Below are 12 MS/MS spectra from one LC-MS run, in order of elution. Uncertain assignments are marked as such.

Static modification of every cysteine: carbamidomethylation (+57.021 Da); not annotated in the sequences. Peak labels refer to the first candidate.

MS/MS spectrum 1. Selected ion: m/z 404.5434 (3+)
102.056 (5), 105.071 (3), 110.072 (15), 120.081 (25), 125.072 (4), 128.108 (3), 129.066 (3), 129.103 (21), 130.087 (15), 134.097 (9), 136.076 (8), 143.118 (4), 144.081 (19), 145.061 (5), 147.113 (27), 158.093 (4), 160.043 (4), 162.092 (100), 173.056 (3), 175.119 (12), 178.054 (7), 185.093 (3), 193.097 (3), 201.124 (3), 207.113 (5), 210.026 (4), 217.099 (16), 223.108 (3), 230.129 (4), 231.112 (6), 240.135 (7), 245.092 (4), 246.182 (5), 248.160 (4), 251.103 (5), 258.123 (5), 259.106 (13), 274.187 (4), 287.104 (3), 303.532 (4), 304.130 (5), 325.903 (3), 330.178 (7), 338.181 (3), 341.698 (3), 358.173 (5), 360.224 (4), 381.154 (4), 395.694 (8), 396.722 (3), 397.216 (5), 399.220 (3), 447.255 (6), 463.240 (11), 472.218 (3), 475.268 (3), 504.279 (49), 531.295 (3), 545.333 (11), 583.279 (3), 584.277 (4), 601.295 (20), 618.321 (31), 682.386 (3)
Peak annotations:
mz,ion
110.072,immonium H
129.103,y1-H2O
130.087,y1-NH3
145.061,a2
147.113,y1
173.056,b2
248.160,y2
341.698,y6++
396.722,y7-H2O++
397.216,y7-NH3++
463.240,y8++
545.333,y5
682.386,y6
Best candidate: DGLDQHPSITK picked at isotope +1 [near certain]
Mods: none

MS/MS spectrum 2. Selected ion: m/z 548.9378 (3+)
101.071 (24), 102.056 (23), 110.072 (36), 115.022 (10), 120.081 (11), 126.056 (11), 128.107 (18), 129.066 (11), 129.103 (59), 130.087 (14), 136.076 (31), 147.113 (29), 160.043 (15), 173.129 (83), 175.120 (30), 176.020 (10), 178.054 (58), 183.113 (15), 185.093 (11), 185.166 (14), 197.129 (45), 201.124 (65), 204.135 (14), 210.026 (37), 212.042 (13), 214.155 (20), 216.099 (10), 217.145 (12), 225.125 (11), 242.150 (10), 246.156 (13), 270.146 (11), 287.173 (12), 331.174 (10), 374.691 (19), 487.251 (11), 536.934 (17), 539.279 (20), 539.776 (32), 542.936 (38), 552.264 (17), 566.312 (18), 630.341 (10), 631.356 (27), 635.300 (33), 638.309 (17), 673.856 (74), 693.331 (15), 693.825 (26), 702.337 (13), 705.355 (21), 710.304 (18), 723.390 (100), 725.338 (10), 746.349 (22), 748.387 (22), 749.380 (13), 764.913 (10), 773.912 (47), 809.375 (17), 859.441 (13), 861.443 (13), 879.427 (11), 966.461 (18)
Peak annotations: none made
Best candidate: unidentified

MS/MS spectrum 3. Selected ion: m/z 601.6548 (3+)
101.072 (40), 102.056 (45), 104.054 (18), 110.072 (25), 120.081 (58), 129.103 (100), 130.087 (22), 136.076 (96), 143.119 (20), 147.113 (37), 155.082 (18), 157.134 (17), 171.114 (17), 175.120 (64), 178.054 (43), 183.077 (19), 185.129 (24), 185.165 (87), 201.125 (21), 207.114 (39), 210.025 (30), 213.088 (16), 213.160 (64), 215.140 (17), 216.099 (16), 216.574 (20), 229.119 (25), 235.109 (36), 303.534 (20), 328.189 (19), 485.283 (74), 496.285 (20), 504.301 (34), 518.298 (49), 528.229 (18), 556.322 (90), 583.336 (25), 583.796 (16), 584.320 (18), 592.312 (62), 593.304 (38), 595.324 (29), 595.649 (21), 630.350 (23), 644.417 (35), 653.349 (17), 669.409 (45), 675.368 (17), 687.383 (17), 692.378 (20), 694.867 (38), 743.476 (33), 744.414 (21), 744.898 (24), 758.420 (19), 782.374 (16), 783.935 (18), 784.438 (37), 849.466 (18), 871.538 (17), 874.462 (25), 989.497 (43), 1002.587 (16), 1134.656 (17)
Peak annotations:
mz,ion
101.072,a1
102.056,immonium E
104.054,immonium M
129.103,y1-H2O
130.087,y1-NH3
147.113,y1
216.099,b2
595.324,parent-H2O+++
595.649,parent-NH3+++
630.350,y10++
644.417,y5
694.867,y11++
743.476,y6
744.414,y12++
782.374,b7-H2O
871.538,y7
1002.587,y8
Best candidate: QSVVEEQMQVEIVRK picked at isotope +1 [near certain]
Mods: none

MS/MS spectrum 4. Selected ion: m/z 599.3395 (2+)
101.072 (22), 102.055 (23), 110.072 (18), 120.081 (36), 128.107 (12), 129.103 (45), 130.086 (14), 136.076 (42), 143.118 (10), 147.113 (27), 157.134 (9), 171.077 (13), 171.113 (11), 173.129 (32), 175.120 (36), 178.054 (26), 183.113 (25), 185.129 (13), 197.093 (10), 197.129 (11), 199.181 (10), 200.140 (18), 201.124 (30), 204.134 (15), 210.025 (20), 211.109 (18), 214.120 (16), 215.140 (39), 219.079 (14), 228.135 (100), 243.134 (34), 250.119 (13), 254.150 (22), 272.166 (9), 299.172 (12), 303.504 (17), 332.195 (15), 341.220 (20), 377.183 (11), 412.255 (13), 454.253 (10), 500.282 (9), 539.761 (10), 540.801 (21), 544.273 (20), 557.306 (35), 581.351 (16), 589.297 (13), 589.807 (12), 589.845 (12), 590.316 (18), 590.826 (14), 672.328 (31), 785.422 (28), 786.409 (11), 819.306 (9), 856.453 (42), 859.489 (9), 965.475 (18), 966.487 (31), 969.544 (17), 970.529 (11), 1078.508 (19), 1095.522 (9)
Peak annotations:
mz,ion
129.103,y1-H2O
130.086,y1-NH3
147.113,y1
200.140,a2
204.134,y2
211.109,b2-NH3
228.135,b2
299.172,int NIA
332.195,y4
341.220,b3
412.255,b4
500.282,y6
557.306,y7
590.316,parent-NH3++
672.328,y8
785.422,y9
856.453,y10
969.544,y11
Best candidate: INIAIDGPAGAGK picked at isotope +1 [near certain]
Mods: none

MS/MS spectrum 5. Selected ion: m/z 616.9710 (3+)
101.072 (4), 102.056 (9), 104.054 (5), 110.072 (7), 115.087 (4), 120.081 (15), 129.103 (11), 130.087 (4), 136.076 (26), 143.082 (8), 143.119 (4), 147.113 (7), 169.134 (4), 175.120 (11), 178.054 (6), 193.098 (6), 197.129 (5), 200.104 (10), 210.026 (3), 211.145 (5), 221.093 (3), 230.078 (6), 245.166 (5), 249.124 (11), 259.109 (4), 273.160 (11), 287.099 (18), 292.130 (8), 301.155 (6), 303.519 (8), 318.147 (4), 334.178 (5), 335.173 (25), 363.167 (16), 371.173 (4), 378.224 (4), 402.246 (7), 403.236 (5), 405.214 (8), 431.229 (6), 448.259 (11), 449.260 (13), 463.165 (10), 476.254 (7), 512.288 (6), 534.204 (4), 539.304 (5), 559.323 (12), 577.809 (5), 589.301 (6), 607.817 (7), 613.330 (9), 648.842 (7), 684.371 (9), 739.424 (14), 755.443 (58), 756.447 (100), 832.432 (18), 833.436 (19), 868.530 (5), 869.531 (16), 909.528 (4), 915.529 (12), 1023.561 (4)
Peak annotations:
mz,ion
102.056,a1
104.054,immonium M
110.072,immonium H
120.081,immonium F
175.120,y1
249.124,a2
259.109,b2-H2O
402.246,y4
463.165,b4-H2O
512.288,y10++
534.204,b5-H2O
539.304,y5
577.809,y11++
613.330,y12++
648.842,y13++
684.371,y14++
739.424,y7
909.528,y9
1023.561,y10
Best candidate: EFGM[Oxidation]AAAMNGISLHGGLR picked at isotope +1 [near certain]
Mods: oxidation on M4

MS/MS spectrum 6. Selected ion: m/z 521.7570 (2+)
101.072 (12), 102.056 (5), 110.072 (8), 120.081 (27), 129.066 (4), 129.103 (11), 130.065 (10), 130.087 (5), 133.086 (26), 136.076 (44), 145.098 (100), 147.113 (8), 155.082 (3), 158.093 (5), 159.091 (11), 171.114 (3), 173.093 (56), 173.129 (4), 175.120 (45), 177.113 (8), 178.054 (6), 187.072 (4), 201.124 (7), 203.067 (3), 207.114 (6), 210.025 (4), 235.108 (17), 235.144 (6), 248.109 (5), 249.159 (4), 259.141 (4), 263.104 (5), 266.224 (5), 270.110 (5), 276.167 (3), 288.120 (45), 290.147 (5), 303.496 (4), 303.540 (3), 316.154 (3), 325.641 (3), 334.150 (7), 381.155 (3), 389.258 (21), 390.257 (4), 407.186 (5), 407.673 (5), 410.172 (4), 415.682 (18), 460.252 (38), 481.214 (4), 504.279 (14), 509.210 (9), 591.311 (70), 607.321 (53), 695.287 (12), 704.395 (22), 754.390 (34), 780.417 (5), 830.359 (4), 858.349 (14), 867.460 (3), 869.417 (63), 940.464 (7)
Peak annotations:
mz,ion
120.081,immonium F
145.098,a2
155.082,b2-H2O
158.093,y1-NH3
171.114,int AV
173.093,b2
175.120,y1
187.072,int AD
235.108,int DF-CO
263.104,int DF
270.110,b3-H2O
288.120,b3
290.147,y2
410.172,int DFF
460.252,y4
607.321,y5
754.390,y6
869.417,y7
940.464,y8
Best candidate: TADFFAVDR picked at isotope +1 [near certain]
Mods: none

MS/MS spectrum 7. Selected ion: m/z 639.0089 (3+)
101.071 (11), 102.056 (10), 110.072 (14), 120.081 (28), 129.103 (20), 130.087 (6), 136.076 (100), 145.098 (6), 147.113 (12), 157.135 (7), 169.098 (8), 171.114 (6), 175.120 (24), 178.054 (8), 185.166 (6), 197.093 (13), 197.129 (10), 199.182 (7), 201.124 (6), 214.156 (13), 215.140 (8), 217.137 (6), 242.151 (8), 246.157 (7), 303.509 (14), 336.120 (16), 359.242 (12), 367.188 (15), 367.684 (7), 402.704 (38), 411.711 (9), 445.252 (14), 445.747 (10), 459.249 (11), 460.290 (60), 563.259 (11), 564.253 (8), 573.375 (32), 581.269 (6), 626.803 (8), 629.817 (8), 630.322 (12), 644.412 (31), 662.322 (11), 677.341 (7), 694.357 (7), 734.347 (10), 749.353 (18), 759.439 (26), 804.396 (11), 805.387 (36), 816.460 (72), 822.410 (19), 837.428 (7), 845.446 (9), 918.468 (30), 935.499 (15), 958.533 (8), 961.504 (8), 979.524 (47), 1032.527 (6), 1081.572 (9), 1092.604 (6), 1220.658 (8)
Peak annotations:
mz,ion
101.071,a1
110.072,immonium H
136.076,immonium Y
171.114,int IG
175.120,y1
197.129,int IT-H2O
214.156,a2
215.140,int IT
242.151,b2
246.157,y2
336.120,int YGD
359.242,y3
367.188,b7-H2O++
402.704,b8-H2O++
411.711,b8++
459.249,b9-H2O++
460.290,y4
563.259,b5-H2O
573.375,y5
581.269,b5
626.803,b12-H2O++
644.412,y6
662.322,b13-H2O++
694.357,b6
734.347,b7-NH3
759.439,y7
804.396,b8-H2O
805.387,b8-NH3
816.460,y8
822.410,b8
918.468,b9-NH3
935.499,b9
979.524,y9
1092.604,y10
1220.658,y12
Best candidate: QLDSHIGAIYGDAITIAR picked at isotope +1 [near certain]
Mods: none

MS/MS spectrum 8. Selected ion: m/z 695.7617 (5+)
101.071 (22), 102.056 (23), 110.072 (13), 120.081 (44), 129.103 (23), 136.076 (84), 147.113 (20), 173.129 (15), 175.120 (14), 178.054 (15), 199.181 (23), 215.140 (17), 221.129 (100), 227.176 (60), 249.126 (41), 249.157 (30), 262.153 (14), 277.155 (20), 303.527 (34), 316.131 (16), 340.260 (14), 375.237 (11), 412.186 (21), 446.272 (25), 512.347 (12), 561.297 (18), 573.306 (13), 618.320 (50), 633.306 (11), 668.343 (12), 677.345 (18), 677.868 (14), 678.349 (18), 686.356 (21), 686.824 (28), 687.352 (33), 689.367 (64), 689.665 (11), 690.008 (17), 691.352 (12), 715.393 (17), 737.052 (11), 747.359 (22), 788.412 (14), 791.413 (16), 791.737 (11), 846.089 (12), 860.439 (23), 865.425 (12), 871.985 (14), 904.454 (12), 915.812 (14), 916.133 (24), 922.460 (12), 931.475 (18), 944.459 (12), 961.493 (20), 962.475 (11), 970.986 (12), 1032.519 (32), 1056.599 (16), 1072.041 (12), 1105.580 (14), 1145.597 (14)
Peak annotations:
mz,ion
110.072,immonium H
120.081,immonium F
136.076,immonium Y
175.120,y1
215.140,int IT
221.129,a2
249.126,b2
262.153,y2
277.155,int YI
375.237,y3
412.186,b3
446.272,y4
561.297,y5
618.320,y6
689.367,y7
737.052,y21+++
788.412,y8
791.413,y22+++
915.812,y25+++
962.475,b16-NH3++
970.986,b16++
Best candidate: TFYITTPIYYPSDKLHIGHAYTTVAGDAISR picked at isotope +3 [very likely]
Mods: none

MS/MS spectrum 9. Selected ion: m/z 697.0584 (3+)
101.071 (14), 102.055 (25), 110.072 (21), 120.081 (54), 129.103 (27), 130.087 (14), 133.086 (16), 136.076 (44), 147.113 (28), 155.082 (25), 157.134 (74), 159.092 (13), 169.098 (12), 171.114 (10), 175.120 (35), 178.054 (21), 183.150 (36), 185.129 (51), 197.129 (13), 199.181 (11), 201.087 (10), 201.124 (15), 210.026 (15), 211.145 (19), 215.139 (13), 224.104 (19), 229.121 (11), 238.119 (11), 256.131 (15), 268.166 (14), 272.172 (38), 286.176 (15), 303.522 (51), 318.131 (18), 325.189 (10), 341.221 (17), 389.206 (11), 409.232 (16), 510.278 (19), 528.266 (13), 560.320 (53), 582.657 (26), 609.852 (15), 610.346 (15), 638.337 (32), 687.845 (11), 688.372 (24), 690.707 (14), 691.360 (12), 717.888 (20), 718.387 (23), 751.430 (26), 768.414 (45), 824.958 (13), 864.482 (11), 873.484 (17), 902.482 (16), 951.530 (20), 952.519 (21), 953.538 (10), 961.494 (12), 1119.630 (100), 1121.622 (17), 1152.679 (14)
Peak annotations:
mz,ion
101.071,immonium Q
110.072,immonium H
155.082,int GP
157.134,a2
169.098,int PA
175.120,y1
183.150,int PI-CO
185.129,b2
197.129,int VP
201.124,int SL
211.145,int PI
215.139,int LT
238.119,int TGP-H2O
256.131,int TGP
268.166,b3-H2O
272.172,y2
286.176,b3
318.131,int TTD
325.189,b4-H2O
409.232,y3
510.278,y4
528.266,int PITTD
560.320,y10++
609.852,y11++
638.337,y5
717.888,y13++
718.387,y13++ isotope
751.430,y6
768.414,y14++
824.958,y15++
864.482,y16-H2O++
873.484,y16++
951.530,y8
952.519,y18++
1119.630,y10
Best candidate: ALTGPITTDVPASLLQTHPR picked at isotope +1 [near certain]
Mods: none

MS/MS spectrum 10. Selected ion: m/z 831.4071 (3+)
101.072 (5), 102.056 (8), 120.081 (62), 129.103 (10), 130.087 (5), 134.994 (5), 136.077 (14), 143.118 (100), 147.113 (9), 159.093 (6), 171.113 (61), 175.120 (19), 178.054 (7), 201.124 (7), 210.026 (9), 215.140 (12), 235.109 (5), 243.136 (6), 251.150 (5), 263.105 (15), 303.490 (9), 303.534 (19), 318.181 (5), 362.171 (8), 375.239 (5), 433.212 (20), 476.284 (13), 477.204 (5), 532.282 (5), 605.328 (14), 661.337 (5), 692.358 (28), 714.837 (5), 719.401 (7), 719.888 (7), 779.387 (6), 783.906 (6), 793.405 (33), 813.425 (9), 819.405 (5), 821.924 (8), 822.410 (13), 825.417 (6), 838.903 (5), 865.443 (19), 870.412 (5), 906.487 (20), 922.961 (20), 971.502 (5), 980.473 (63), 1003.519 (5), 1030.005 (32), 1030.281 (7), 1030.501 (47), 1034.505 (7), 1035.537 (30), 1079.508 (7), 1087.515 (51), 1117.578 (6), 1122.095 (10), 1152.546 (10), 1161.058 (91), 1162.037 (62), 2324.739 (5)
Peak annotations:
mz,ion
102.056,immonium E
120.081,immonium F
136.077,immonium Y
143.118,a2
171.113,b2
175.120,y1
201.124,int SI
215.140,int LT
235.109,int FD-CO
243.136,int EL
263.105,int FD
318.181,b3
362.171,int VFD
375.239,y3
433.212,b4
476.284,y4
532.282,b5
605.328,y5
692.358,y6
719.401,y12++
783.906,y13++
793.405,y7
865.443,y14++
906.487,y8
922.961,y15++
980.473,y16++
1030.005,y17++
1030.501,y17++ isotope
1035.537,y9
1087.515,y18++
1117.578,y10-NH3
1152.546,y19-NH3++
1161.058,y19++
Best candidate: AVFDVDDYERFVELTSETSIR picked at isotope +1 [near certain]
Mods: none

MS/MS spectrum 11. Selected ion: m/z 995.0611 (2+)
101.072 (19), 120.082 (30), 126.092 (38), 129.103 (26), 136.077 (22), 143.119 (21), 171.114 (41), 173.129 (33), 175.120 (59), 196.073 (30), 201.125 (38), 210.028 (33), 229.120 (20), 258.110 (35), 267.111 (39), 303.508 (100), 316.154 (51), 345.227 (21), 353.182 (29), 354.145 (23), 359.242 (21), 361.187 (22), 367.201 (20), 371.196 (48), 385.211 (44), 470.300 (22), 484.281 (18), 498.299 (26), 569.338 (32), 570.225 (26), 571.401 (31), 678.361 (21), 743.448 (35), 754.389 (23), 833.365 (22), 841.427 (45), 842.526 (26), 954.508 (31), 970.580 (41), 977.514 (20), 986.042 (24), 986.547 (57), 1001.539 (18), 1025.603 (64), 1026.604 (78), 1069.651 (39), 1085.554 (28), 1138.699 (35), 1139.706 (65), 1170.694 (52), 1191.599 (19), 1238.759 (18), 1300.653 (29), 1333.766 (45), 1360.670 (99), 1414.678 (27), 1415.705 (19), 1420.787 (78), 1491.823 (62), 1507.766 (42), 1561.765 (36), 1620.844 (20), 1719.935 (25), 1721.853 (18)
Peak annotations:
mz,ion
101.072,immonium Q
136.077,immonium Y
143.119,a1
171.114,b1
175.120,y1
345.227,y3
367.201,b3-H2O
385.211,b3
470.300,a4
498.299,b4
569.338,b5
571.401,y5
743.448,y7
842.526,y8
970.580,y9
986.042,parent-H2O++
986.547,parent-NH3++
1001.539,b9-H2O
1069.651,y10
1170.694,y11
1333.766,y12
1420.787,y13
1491.823,y14
1719.935,y16
Best candidate: [Acetyl]-KVDIASYTVQVGDLIGLR [very likely]
Mods: acetylation on the N-terminus
Precursor error: +6.7 ppm

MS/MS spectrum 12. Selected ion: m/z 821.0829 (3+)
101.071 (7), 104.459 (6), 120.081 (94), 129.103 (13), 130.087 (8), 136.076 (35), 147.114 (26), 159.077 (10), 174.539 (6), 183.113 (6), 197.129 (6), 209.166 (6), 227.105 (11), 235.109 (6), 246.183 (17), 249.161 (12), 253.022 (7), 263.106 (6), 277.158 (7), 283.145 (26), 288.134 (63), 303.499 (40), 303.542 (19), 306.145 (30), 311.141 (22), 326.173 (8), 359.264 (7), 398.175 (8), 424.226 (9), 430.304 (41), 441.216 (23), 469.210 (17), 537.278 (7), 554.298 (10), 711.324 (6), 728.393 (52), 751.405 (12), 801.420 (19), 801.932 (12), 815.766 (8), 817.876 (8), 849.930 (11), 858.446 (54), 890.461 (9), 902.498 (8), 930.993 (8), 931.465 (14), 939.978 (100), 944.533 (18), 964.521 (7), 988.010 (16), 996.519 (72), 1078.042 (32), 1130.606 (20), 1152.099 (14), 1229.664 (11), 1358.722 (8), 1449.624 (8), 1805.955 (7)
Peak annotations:
mz,ion
120.081,immonium F
129.103,y1-H2O
130.087,y1-NH3
136.076,immonium Y
147.114,y1
159.077,b2
235.109,int SF
246.183,y2
249.161,int YL-CO
277.158,int YL
283.145,int FY-CO
288.134,b3-H2O
306.145,b3
311.141,int FY
359.264,y3
398.175,int SFY
424.226,int FYL
430.304,y4
441.216,a4
469.210,b4
801.420,y14++
849.930,y15-NH3++
858.446,y15++
931.465,y16-NH3++
939.978,y16++
988.010,y17-NH3++
996.519,y17++
1078.042,y18++
Best candidate: ASFYLYNTEEDVDRLVDALVK picked at isotope +1 [near certain]
Mods: none

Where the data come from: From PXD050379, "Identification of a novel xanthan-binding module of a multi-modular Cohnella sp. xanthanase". Species of origin: Cohnella sp. A xanthan-degrading Cohnella sp. isolate from spoiled food thickener was grown on LB, glucose mineral medium or xanthan mineral medium. Culture supernatant secretomes (three biological replicates per medium) were compared by label-free proteomics to find xanthan-induced enzymes, leading to the xanthanase CspXan9 and its novel CBM66 xanthan-binding module. The sample: strain: 56 VKM B-36720; genome: JAZDQE000000000; material: culture supernatant (secretome); extract: in-gel tryptic digest. The proteins had been digested by trypsin. Fragmentation was carried out by HCD, with Q Exactive HF as the instrument.